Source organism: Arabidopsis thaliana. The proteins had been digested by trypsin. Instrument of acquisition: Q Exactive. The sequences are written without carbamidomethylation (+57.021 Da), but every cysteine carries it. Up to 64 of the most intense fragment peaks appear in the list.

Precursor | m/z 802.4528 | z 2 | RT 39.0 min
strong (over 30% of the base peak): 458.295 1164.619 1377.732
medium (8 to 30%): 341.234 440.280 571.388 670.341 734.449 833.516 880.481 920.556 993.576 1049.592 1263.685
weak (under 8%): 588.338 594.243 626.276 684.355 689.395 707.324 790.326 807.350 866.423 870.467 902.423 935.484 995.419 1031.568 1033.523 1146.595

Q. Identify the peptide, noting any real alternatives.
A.
* LLNVDESVYIPITK (very high, 99%)

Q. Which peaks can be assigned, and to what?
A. 440.280 b_4; 458.295 y_4; 571.388 y_5; 684.355 b_6; 734.449 y_6; 833.516 y_7; 870.467 b_8; 920.556 y_8; 1031.568 y_9-H2O; 1033.523 b_9; 1049.592 y_9; 1146.595 b_10; 1164.619 y_10; 1263.685 y_11; 1377.732 y_12

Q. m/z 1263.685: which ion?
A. That's y_11 at m/z 1263.685, in other words the last 11 residues (VDESVYIPITK), charge 1+.

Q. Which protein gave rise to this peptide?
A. Single-stranded DNA-binding protein WHY3, chloroplastic (WHY3, Q66GR6), residues 205 to 218; the same sequence is also encoded elsewhere (other genes: 1).

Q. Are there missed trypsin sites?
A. No site was missed.